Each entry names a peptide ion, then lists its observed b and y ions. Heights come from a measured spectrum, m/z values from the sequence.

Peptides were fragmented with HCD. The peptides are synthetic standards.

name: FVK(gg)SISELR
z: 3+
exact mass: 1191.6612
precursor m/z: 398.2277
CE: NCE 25
175.119|12 <y1>
247.144|15 <b2>
252.642|6 <y4^2>
288.203|32 <y2>
388.719|3 <b6^2>
417.246|20 <y3>
473.769|15 <y7^2>
489.282|3 <b3>
504.278|100 <y4>
523.304|4 <y8^2>
576.314|9 <b4>
617.362|11 <y5>
704.394|15 <y6>
END

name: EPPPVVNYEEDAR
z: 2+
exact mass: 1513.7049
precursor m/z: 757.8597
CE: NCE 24
227.103|4 <b2>
246.156|10 <y2>
324.155|2 <b3>
361.183|1 <y3>
490.226|2 <y4>
596.286|2 <y10^2>
619.268|4 <y5>
644.812|100 <y11^2>
693.338|7 <y12^2>
782.332|6 <y6>
896.374|20 <y7>
995.443|16 <y8>
1094.511|2 <y9>
1191.564|10 <y10>
1288.617|13 <y11>
END

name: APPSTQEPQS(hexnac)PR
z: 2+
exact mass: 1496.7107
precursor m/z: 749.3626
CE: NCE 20
169.097|63 <b2>
266.150|5 <b3>
272.172|6 <y2>
353.182|6 <b4>
454.230|8 <b5>
582.288|20 <b6>
665.318|87 <y10^2>
711.331|51 <b7>
713.844|100 <y11^2>
787.394|58 <y5>
916.437|24 <y6>
936.442|6 <b9>
1044.496|18 <y7>
1145.543|7 <y8>
1232.575|6 <y9>
1329.628|84 <y10>
END

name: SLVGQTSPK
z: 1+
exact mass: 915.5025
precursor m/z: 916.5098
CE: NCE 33
147.113|15 <y1>
201.123|41 <b2>
244.166|100 <y2>
300.192|37 <b3>
331.198|100 <y3>
357.213|11 <b4>
432.245|68 <y4>
485.272|23 <b5>
560.304|19 <y5>
586.320|18 <b6>
617.325|94 <y6>
673.352|11 <b7>
716.394|49 <y7>
END

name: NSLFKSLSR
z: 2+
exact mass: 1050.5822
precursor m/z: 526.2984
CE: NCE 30
175.119|14 <y1>
202.082|41 <b2>
262.151|6 <y2>
295.685|5 <y5^2>
315.166|52 <b3>
369.219|11 <y6^2>
375.235|8 <y3>
425.761|41 <y7^2>
462.267|57 <y4>
469.277|51 <y8^2>
590.362|63 <y5>
677.362|2 <b6>
737.430|100 <y6>
790.446|2 <b7>
850.515|29 <y7>
937.547|3 <y8>
END

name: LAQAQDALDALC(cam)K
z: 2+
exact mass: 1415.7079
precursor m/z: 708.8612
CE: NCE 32
147.113|16 <y1>
185.128|56 <b2>
307.143|99 <y2>
313.187|92 <b3>
384.224|32 <b4>
420.228|41 <y3>
491.265|70 <y4>
512.283|6 <b5>
517.253|3 <y9^2>
552.771|2 <y10^2>
606.292|72 <y5>
616.801|6 <y11^2>
627.310|6 <b6>
652.319|3 <y12^2>
698.347|3 <b7>
719.376|49 <y6>
790.413|56 <y7>
811.431|1 <b8>
905.440|90 <y8>
926.458|3 <b9>
997.495|3 <b10>
1033.498|54 <y9>
1104.535|100 <y10>
1232.594|10 <y11>
1303.631|6 <y12>
END

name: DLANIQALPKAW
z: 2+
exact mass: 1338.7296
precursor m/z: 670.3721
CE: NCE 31
205.097|8 <y1>
229.118|41 <b2>
276.134|7 <y2>
300.155|20 <b3>
404.229|9 <y3>
414.198|30 <b4>
463.777|2 <y8^2>
501.282|100 <y4>
527.282|15 <b5>
614.366|14 <y5>
655.341|2 <b6>
685.403|15 <y6>
726.378|6 <b7>
813.462|14 <y7>
839.462|2 <b8>
926.546|7 <y8>
1040.589|6 <y9>
1111.626|5 <y10>
1135.647|1 <b11>
END

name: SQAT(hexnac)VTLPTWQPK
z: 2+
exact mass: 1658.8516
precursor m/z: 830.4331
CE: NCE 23
216.098|34 <b2>
244.166|21 <y2>
287.135|20 <b3>
372.224|9 <y3>
756.404|100 <y6>
869.488|24 <y7>
970.536|86 <y8>
1069.604|24 <y9>
1444.768|2 <y11>
END

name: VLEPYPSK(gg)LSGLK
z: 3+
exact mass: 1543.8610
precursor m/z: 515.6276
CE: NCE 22
147.113|2 <y1>
213.160|44 <b2>
317.218|2 <y3>
342.202|15 <b3>
380.240|2 <y6^2>
404.250|5 <y4>
439.255|2 <b4>
472.282|27 <y8^2>
517.334|6 <y5>
553.814|5 <y9^2>
602.340|100 <y10^2>
666.862|81 <y11^2>
723.404|34 <y12^2>
759.472|2 <y6>
846.504|3 <y7>
943.557|14 <y8>
1203.673|2 <y10>
END

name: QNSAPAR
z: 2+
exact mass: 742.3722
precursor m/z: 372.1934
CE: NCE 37
175.119|80 <y1>
246.156|16 <y2>
343.209|100 <y3>
414.246|20 <y4>
501.278|45 <y5>
615.321|14 <y6>
END

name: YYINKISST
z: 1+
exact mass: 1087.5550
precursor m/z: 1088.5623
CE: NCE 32
327.134|100 <b2>
440.218|39 <b3>
535.309|19 <y5>
554.261|17 <b4>
649.352|19 <y6>
682.356|32 <b5>
795.440|99 <b6>
882.472|25 <b7>
END